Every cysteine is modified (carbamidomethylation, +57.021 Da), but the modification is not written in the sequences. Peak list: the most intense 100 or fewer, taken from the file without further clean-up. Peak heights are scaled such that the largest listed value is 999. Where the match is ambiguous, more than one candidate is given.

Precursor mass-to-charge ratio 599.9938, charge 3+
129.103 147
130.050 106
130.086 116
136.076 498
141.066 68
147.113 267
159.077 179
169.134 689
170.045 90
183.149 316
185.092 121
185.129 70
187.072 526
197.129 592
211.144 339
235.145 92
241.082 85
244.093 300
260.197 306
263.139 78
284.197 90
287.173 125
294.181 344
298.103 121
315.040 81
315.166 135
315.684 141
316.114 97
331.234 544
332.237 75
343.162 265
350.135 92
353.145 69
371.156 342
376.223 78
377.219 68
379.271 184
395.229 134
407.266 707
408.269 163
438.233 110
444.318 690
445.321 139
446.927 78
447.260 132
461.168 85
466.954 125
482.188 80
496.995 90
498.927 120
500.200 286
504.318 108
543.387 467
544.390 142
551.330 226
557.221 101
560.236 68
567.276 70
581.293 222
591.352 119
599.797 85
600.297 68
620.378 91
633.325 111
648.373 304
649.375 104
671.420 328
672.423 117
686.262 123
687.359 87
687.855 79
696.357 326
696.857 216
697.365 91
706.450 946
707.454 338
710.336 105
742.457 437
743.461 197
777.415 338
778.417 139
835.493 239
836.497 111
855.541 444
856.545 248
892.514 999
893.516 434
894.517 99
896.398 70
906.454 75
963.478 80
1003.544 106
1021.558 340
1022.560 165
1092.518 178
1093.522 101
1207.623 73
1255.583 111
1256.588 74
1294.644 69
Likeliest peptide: PVPLPSGEEGEYVLALK (very high, 99%)
Mods: none
Molecular formula: C83H132N18O26
Explained intensity: 76%
Backbone bonds with an ion: 15 of 16
Measured neutral mass: 1796.960 Da
Residues whose order the peaks leave open: P1-V2
Matched peaks: [(147.11, "y1"), (260.20, "y2"), (331.23, "y3"), (444.32, "y4"), (543.39, "y5"), (706.45, "y6"), (835.49, "y7"), (892.51, "y8"), (1021.56, "y9"), (1207.62, "y11"), (1294.64, "y12"), (696.36, "y13 2+"), (197.13, "b2"), (294.18, "b3"), (407.27, "b4"), (504.32, "b5"), (591.35, "b6"), (648.37, "b7"), (777.42, "b8"), (906.45, "b9"), (963.48, "b10"), (1092.52, "b11"), (1255.58, "b12"), (129.10, "y1-H2O"), (130.09, "y1-NH3"), (1003.54, "y9-H2O"), (169.13, "a2"), (379.27, "a4"), (620.38, "a7"), (159.08, "int. GE-CO"), (183.15, "int. PL-CO"), (185.09, "int. PS"), (185.13, "int. LA"), (187.07, "int. GE"), (211.14, "int. PL"), (235.15, "int. YV-CO"), (263.14, "int. YV"), (284.20, "int. VLA"), (298.10, "int. GEE-H2O"), (316.11, "int. GEE"), (350.14, "int. GEY"), (371.16, "int. PSGE"), (376.22, "int. YVL"), (395.23, "int. PLPS"), (447.26, "int. YVLA"), (500.20, "int. PSGEE"), (557.22, "int. PSGEEG"), (581.29, "int. PLPSGE"), (136.08, "immonium Y"), (332.24, "y3 M+1"), (408.27, "b4 M+1"), (445.32, "y4 M+1"), (544.39, "y5 M+1"), (649.38, "b7 M+1"), (696.86, "y13 2+ M+1"), (697.37, "y13 2+ M+2"), (707.45, "y6 M+1"), (778.42, "b8 M+1"), (836.50, "y7 M+1"), (893.52, "y8 M+1"), (894.52, "y8 M+2"), (1022.56, "y9 M+1"), (1093.52, "b11 M+1"), (1256.59, "b12 M+1")]

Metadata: Biological source: Homo sapiens. Digestion protease: trypsin. The technique used to fragment the peptides was HCD.